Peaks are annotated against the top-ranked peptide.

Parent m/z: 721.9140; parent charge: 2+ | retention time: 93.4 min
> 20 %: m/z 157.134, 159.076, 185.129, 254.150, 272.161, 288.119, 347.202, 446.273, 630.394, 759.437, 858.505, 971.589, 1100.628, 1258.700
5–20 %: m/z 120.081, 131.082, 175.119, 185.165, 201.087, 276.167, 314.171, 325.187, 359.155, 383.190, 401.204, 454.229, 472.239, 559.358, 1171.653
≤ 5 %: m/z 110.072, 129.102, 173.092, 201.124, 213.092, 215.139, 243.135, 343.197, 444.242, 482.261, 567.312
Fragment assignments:
mz,ion
175.119,y(1)
276.167,y(2)
347.202,y(3)
446.273,y(4)
559.358,y(5)
630.394,y(6)
759.437,y(7)
858.505,y(8)
971.589,y(9)
1100.628,y(10)
1258.700,y(12)
185.129,b(2)
272.161,b(3)
343.197,b(4)
472.239,b(5)
254.150,b(3)-H2O
325.187,b(4)-H2O
454.229,b(5)-H2O
567.312,b(6)-H2O
157.134,a(2)
444.242,a(5)
131.082,int(SA-CO)
159.076,int(SA)
173.092,int(AT)
201.087,int(AE)
201.124,int(IS)
215.139,int(EL-CO)
243.135,int(EL)
288.119,int(SAE)
314.171,int(AEL)
401.204,int(ISAE)
First choice: AISAELVEAIVATR
Reliability: 99%
Could also be: n/a
Theoretical neutral mass: 1441.8140 Da
Mass error: -0.4 ppm
Explained intensity: 92%

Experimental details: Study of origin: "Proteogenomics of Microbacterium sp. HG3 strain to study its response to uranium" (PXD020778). Species of origin: Microbacterium sp. Experimental condition: strain: HG3. Digestion of the proteins employed trypsin. Analysis was carried out on Q Exactive HF.